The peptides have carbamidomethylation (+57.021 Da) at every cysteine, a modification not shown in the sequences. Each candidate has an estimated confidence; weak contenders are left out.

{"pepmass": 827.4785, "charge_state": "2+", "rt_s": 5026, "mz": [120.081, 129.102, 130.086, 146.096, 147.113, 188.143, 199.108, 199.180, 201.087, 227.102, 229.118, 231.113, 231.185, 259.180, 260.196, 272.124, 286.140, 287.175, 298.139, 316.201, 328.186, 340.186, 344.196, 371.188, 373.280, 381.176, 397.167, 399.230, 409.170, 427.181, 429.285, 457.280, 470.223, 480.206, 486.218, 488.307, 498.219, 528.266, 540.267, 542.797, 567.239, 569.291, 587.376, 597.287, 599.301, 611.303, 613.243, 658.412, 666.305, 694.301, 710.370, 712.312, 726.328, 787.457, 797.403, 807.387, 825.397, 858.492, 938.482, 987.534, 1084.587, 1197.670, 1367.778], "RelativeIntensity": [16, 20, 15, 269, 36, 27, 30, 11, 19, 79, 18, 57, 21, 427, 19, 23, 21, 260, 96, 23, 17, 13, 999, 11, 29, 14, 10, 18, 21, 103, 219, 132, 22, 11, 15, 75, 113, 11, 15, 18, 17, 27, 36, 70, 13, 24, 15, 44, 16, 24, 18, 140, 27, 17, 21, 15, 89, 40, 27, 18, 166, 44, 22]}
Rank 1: (+26.02)-IFGILPEAEAVDLIK
Chance of being right: 0.90
PTMs: an acetaldehyde adduct on the N-terminus
Cleavages seen: 13 of 14
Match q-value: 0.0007
Organism: Treponema denticola
Labelled peaks:
120.081  F immonium
129.102  y(1)-H2O
130.086  y(1)-NH3
147.113  y(1)
199.108  int(PE-CO)
201.087  int(EA)
227.102  int(PE)
229.118  int(DL)
259.180  a(2)
260.196  y(2)
272.124  int(AEA)
286.140  int(AVD)
287.175  b(2)
298.139  int(PEA)
316.201  a(3)
328.186  int(VDL)
340.186  int(LPE)
344.196  b(3)
373.280  y(3)
427.181  int(PEAE)
429.285  a(4)
457.280  b(4)
488.307  y(4)
498.219  int(PEAEA)
542.797  y(10)(2+)
587.376  y(5)
597.287  int(PEAEAV)
658.412  y(6)
787.457  y(7)
858.492  y(8)
987.534  y(9)
1084.587  y(10)
1197.670  y(11)
1367.778  y(13)

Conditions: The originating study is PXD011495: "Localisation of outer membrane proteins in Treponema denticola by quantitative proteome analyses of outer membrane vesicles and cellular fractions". In terms of species, the sample is from Treponema denticola ATCC 35405. Label-free proteomics of Treponema denticola outer membrane vesicles and cellular fractions to localise outer membrane proteins and lipoproteins. Whole cell samples are compared with other fractions across replicates. The digest was prepared with trypsin. Instrument for these spectra: Q Exactive.